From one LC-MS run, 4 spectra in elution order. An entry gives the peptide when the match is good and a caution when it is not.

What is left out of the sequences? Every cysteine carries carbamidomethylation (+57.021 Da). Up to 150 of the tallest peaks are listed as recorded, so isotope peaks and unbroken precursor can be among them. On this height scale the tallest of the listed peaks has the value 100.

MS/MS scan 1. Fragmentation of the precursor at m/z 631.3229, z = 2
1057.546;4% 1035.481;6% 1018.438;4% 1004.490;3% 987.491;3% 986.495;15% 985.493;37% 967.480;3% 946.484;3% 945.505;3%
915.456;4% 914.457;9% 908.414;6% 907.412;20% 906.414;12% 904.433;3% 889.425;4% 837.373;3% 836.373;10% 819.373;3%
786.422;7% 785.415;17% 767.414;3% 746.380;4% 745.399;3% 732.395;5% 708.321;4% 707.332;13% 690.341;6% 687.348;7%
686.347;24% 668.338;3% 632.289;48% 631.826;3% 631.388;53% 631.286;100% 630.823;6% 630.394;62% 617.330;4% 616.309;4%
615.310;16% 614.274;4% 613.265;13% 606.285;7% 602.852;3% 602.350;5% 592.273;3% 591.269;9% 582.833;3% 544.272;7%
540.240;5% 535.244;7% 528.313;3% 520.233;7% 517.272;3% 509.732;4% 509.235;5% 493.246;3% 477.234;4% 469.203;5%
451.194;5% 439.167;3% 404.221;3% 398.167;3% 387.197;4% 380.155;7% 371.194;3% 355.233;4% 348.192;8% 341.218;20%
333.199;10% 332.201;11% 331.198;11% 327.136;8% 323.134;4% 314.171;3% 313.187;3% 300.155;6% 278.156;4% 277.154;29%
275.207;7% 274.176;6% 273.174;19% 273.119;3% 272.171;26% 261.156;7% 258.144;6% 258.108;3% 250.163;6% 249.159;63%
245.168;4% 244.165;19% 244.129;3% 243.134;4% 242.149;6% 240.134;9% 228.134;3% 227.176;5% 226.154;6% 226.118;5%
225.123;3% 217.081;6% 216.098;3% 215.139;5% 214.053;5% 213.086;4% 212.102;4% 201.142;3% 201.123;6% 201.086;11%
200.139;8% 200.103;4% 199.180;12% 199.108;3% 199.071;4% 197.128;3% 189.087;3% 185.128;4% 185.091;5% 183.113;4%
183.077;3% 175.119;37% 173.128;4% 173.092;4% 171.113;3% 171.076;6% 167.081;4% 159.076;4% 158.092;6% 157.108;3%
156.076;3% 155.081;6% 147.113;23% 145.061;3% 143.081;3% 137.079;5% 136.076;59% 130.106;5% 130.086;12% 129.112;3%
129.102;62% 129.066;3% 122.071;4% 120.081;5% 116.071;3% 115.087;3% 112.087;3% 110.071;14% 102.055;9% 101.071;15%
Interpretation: YLAEVAAGD[Dehydrated]DKK - toss-up, 45% or YLAEVAAGDD[Dehydrated]KK - toss-up, 45%
These differ only in where the modification sits.
From protein: 14-3-3 protein zeta/delta (YWHAZ, P63104); Observed mass: 1260.631 Da
Annotation, assuming the first: y1 (147.113), y2 (275.207), y5 (544.272), y6 (615.310), y7 (686.347), y8 (785.415), y9 (914.457), y10 (985.493), y10++ (493.246), b2 (277.154), b3 (348.192), b4 (477.234), y1-H2O (129.102), y1-NH3 (130.086), y7-H2O (668.338), y10-H2O (967.480), a2 (249.159), int AAG (200.103), int VAA (242.149), int AEV (300.155), int LAE (314.171), int AEVA (371.194), int GD[Dehydrated]DK (398.167), E immonium (102.055), Y immonium (136.076), y1-H2O isotope (130.106), Y immonium isotope (137.079), a2 isotope (250.163), b2 isotope (278.156), y6 isotope (616.309), y7 isotope (687.348), y8 isotope (786.422), y9 isotope (915.456), y10 isotope (986.495), y10 2nd isotope (987.491)

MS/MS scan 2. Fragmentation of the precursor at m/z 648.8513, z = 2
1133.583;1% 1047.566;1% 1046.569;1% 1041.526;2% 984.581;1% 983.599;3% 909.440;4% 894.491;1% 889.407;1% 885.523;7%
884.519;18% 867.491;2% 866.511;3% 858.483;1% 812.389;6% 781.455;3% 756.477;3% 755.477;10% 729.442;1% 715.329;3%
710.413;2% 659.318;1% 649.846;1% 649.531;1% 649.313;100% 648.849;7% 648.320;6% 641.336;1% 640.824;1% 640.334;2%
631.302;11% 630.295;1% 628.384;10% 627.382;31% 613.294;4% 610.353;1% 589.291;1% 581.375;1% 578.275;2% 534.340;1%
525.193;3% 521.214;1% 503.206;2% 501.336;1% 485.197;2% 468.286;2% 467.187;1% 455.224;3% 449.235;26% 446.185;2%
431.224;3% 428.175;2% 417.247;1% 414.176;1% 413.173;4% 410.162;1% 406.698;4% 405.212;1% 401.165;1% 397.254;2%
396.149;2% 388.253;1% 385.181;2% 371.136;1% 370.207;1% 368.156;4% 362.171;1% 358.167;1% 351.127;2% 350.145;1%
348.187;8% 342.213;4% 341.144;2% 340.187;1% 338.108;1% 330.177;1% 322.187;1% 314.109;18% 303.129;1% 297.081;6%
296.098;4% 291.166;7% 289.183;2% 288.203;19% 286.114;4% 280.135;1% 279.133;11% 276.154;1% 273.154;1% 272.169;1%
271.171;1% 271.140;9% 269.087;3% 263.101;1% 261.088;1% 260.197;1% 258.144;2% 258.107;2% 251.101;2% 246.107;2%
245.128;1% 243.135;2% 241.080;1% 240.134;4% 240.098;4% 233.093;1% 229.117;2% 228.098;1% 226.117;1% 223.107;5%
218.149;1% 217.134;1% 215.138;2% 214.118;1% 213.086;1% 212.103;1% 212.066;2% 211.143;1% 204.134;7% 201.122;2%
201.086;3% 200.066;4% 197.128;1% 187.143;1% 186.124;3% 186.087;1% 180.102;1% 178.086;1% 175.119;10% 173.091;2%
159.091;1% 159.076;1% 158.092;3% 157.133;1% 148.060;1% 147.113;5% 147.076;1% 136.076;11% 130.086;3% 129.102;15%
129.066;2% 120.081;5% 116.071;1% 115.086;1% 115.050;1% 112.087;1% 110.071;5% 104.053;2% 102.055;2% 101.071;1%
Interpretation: [Formyl]-GNNVEKPLELR - likely, 75%
Observed mass: 1295.688 Da
Annotation: y1 (175.119), y2 (288.203), y3 (417.247), y5 (627.382), y6 (755.477), y7 (884.519), b2 (200.066), b3 (314.109), b4 (413.173), y1-NH3 (158.092), y5-NH3 (610.353), y7-H2O (866.511), y7-NH3 (867.491), b3-H2O (296.098), b3-NH3 (297.081), b4-NH3 (396.149), b5-NH3 (525.193), a3 (286.114), a4 (385.181), prec-NH3++ (640.334), prec++ (648.849), int PLE (340.187), E immonium (102.055), R-NH3 immonium (112.087), b4 isotope (414.176), y5 isotope (628.384), y6 isotope (756.477), y7 isotope (885.523)

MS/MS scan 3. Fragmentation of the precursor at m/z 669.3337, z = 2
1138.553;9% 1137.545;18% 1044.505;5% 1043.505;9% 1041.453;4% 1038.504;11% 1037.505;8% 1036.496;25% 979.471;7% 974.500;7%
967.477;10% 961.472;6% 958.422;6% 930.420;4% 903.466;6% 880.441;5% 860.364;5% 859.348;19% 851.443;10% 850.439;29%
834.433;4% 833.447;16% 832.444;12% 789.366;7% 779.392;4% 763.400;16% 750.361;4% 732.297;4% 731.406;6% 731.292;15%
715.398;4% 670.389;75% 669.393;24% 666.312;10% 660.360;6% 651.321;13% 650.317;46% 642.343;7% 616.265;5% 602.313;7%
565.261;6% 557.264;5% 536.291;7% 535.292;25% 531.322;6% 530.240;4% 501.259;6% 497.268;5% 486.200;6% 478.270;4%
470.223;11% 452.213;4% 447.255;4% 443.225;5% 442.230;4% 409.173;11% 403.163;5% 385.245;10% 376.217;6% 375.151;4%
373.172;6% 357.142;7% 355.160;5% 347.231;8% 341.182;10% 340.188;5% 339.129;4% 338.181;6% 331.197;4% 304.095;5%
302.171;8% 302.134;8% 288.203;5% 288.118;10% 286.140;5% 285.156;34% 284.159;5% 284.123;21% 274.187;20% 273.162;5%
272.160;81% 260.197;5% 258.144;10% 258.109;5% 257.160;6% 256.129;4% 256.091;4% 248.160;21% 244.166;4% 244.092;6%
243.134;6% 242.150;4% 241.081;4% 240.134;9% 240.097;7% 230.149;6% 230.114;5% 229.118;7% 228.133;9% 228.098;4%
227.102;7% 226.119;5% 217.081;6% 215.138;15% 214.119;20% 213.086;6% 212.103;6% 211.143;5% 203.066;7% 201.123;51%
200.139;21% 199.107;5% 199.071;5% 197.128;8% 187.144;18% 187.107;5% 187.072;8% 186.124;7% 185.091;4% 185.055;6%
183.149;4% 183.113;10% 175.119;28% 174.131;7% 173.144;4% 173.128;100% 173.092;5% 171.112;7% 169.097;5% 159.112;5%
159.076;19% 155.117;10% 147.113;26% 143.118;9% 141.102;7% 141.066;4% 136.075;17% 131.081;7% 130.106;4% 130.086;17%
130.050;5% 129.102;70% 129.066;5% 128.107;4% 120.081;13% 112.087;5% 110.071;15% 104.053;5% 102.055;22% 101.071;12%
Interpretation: SLTGESLN[Deamidated]GMVTK - near certain, 99%
Elemental formula: C55H96N14O22S; Backbone bonds with an ion: 11 of 12; From protein: Probable helicase with zinc finger domain (HELZ, P42694); Observed mass: 1336.653 Da; Residues whose order the peaks leave open: S1-L2
Annotation: y1 (147.113), y2 (248.160), y3 (347.231), y4 (478.270), y5 (535.292), y6 (650.317), y7 (763.400), y8 (850.439), y9 (979.471), y10 (1036.496), y11 (1137.545), b2 (201.123), b3 (302.171), y1-H2O (129.102), y1-NH3 (130.086), y2-H2O (230.149), y9-H2O (961.472), b2-H2O (183.113), b3-H2O (284.159), b4-H2O (341.182), b5-H2O (470.223), a2 (173.128), int LTG (272.160), int LN[Deamidated]G (286.140), int TGE (288.118), int N[Deamidated]GM (304.095), int SLN[Deamidated]G (373.172), int TGES (375.151), int N[Deamidated]GMV (403.163), E immonium (102.055), M immonium (104.053), y1-H2O isotope (130.106), a2 isotope (174.131), int LTG isotope (273.162), y5 isotope (536.291), y6 isotope (651.321), y8 isotope (851.443), y10 isotope (1037.505), y10 2nd isotope (1038.504), y11 isotope (1138.553)

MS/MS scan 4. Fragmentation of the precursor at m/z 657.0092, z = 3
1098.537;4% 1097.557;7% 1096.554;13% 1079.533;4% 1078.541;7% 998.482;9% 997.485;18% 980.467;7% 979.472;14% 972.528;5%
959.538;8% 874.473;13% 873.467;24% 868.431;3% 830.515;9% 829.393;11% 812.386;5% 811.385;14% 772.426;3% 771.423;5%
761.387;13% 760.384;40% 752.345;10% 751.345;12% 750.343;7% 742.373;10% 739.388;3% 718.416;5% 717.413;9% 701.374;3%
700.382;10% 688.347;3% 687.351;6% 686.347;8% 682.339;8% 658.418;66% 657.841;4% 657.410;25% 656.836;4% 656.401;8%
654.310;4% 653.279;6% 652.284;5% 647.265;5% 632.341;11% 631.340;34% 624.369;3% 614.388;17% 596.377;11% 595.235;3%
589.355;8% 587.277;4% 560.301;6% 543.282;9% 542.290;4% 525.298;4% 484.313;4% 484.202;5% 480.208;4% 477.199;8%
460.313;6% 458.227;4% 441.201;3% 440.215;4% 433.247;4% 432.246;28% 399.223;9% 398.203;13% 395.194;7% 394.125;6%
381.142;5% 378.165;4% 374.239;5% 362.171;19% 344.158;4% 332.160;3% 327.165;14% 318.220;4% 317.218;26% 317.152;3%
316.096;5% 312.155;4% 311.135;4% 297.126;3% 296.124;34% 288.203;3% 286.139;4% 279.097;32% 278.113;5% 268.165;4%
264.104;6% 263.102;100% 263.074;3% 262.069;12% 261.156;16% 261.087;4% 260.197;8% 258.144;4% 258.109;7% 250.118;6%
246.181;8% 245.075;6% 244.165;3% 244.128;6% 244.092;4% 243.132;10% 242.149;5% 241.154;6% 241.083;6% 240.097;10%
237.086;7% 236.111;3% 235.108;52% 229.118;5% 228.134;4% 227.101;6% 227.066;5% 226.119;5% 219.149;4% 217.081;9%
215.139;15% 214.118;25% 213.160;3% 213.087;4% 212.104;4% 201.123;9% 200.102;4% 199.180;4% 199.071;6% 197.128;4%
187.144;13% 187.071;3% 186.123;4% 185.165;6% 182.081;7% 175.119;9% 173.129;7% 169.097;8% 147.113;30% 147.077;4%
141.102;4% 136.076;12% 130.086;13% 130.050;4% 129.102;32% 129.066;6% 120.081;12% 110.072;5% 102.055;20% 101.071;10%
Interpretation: EDLDKVEPAVIEAQN[Deamidated]AVK - near certain, 99%
Elemental formula: C85H141N21O32; Backbone bonds with an ion: 11 of 17; From protein: Cytoplasmic dynein 1 heavy chain 1 (DYNC1H1, Q14204); Observed mass: 1968.006 Da; Residues whose order the peaks leave open: E1-D2, L3-E7, P8-A9
Annotation: y1 (147.113), y2 (246.181), y3 (317.218), y4 (432.246), y5 (560.301), y6 (631.340), y7 (760.384), y8 (873.467), y9 (972.528), b2 (245.075), b7 (829.393), b9 (997.485), b10 (1096.554), y1-H2O (129.102), y1-NH3 (130.086), y5-NH3 (543.282), y7-H2O (742.373), b2-H2O (227.066), b6-H2O (682.339), b7-H2O (811.385), b9-H2O (979.472), b10-H2O (1078.541), a1 (102.055), a2 (217.081), int PAV (268.165), int N[Deamidated]AV (286.139), Q immonium (101.071), y3 isotope (318.220), y4 isotope (433.247), y6 isotope (632.341), y7 isotope (761.387), b7-H2O isotope (812.386), y8 isotope (874.473), b9-H2O isotope (980.467), b9 isotope (998.482), b10 isotope (1097.557)

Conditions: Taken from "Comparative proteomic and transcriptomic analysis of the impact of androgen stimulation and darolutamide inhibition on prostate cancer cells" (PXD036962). Taxon: Homo sapiens. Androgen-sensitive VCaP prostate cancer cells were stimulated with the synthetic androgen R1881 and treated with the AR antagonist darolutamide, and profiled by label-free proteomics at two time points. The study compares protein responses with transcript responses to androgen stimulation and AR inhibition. The sample: strain: VCaP; material: prostate cancer cell line. Peptides were generated by digestion with trypsin. Precursors were fragmented using HCD; instrument: Q Exactive Plus.